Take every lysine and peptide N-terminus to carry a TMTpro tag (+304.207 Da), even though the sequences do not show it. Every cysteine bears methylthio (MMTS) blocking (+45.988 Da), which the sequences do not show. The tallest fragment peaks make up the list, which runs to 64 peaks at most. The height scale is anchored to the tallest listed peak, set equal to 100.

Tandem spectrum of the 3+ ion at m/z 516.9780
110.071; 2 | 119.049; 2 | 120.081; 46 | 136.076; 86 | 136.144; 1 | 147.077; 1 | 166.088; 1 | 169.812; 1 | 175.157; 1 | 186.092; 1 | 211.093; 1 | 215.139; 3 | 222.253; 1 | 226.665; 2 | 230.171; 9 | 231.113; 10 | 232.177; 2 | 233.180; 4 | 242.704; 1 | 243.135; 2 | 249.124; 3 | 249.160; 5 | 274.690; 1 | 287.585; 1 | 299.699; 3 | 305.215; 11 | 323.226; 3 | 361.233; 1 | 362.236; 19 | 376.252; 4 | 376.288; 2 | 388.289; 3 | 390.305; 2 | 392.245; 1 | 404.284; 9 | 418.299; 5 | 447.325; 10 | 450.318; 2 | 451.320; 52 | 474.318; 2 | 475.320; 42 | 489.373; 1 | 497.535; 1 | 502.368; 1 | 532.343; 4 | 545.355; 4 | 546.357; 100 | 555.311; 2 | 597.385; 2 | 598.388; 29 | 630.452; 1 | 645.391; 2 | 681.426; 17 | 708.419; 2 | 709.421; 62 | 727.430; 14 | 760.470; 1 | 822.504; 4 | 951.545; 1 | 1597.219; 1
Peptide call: GIAYIEFK
P(correct): 0.99
Lower-ranked matches: -
PTMs: only the fixed ones
Calculated monoisotopic mass: 1547.9209 Da
Precursor mass error: -5.6 ppm
Share of listed intensity explained: 82%
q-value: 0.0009
Species: Homo sapiens
Precursor neutral mass: 1547.912 Da
Order not shown by the fragments: none
Fragment assignments:
110.071; 2 [unassigned] | 119.049; 2 [unassigned] | 120.081; 46 [immonium F] | 136.076; 86 [immonium Y] | 136.144; 1 [unassigned] | 147.077; 1 [unassigned] | 166.088; 1 [unassigned] | 169.812; 1 [unassigned] | 175.157; 1 [unassigned] | 186.092; 1 [unassigned] | 211.093; 1 [unassigned] | 215.139; 3 [IE-CO internal] | 222.253; 1 [unassigned] | 226.665; 2 [unassigned] | 230.171; 9 [unassigned] | 231.113; 10 [unassigned] | 232.177; 2 [unassigned] | 233.180; 4 [unassigned] | 242.704; 1 [unassigned] | 243.135; 2 [IE internal] | 249.124; 3 [unassigned] | 249.160; 5 [unassigned] | 274.690; 1 [unassigned] | 287.585; 1 [unassigned] | 299.699; 3 [y2^2+] | 305.215; 11 [whole tag] | 323.226; 3 [unassigned] | 361.233; 1 [unassigned] | 362.236; 19 [b1] | 376.252; 4 [unassigned] | 376.288; 2 [unassigned] | 388.289; 3 [unassigned] | 390.305; 2 [unassigned] | 392.245; 1 [unassigned] | 404.284; 9 [unassigned] | 418.299; 5 [unassigned] | 447.325; 10 [a2] | 450.318; 2 [unassigned] | 451.320; 52 [y1] | 474.318; 2 [unassigned] | 475.320; 42 [b2] | 489.373; 1 [unassigned] | 497.535; 1 [unassigned] | 502.368; 1 [unassigned] | 532.343; 4 [unassigned] | 545.355; 4 [unassigned] | 546.357; 100 [b3] | 555.311; 2 [unassigned] | 597.385; 2 [unassigned] | 598.388; 29 [y2] | 630.452; 1 [unassigned] | 645.391; 2 [unassigned] | 681.426; 17 [a4] | 708.419; 2 [unassigned] | 709.421; 62 [b4] | 727.430; 14 [y3] | 760.470; 1 [unassigned] | 822.504; 4 [b5] | 951.545; 1 [b6] | 1597.219; 1 [unassigned]

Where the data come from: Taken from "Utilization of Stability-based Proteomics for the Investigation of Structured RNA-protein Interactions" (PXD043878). organism=Homo sapiens. Experimental condition: strain: LNCaP; material: nuclear lysate. The peptides come from proteins digested with trypsin. Instrument used: Orbitrap Exploris 480. Fragmentation used: HCD.